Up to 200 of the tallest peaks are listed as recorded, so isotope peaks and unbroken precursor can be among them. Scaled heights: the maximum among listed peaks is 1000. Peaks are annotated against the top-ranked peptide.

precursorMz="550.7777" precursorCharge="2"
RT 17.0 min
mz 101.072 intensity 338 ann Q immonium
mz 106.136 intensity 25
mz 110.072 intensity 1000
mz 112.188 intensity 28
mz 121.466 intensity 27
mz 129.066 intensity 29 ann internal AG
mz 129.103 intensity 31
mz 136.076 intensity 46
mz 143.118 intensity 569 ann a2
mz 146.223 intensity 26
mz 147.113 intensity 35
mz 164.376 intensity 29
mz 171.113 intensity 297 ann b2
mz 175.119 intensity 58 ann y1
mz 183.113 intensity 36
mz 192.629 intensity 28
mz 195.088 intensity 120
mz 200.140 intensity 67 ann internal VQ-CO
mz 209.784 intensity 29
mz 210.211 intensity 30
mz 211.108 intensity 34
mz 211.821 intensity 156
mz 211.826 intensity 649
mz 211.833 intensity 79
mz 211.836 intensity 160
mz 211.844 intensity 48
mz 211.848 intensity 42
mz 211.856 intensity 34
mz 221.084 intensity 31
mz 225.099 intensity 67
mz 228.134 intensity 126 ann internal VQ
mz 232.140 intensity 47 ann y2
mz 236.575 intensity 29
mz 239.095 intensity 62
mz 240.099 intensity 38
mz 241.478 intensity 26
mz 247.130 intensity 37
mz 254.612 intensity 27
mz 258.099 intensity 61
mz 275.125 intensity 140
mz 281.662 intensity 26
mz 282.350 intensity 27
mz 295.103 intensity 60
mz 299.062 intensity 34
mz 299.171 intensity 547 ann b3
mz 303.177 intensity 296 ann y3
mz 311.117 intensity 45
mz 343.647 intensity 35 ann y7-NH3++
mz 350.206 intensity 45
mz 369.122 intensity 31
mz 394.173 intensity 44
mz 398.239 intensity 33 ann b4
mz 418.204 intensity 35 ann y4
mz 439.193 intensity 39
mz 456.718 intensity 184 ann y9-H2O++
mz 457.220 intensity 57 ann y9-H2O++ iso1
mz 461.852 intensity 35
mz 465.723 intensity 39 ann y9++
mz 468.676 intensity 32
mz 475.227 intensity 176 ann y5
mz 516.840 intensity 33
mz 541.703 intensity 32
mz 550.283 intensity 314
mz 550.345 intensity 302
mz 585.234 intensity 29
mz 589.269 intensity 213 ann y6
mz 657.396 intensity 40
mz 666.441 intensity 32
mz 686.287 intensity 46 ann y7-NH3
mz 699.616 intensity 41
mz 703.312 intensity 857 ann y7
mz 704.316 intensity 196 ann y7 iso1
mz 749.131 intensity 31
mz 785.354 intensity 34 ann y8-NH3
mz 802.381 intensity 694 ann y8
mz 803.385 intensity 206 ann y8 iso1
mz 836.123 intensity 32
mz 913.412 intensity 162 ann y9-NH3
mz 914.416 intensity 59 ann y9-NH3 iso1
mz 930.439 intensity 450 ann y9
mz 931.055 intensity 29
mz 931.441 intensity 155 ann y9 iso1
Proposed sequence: AVQVNNGDAGR
Confidence: 0.99
Modifications: none; Formula: C43H73N17O17; Precursor mass error: +3.5 ppm; Matched intensity: 57%; Bonds covered: 9 of 10; Protein: Nuclear autoantigen Sp-100 (SP100, P23497); Residues: 252-262; Observed mass: 1099.541 Da

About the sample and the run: The specimen is from Homo sapiens. Sample details: strain: U2OS; material: cells; extract: SUMO-modified peptides enriched; method: Q Exactive HF, fractionated; fraction: fraction 1. Fragmentation mode: HCD.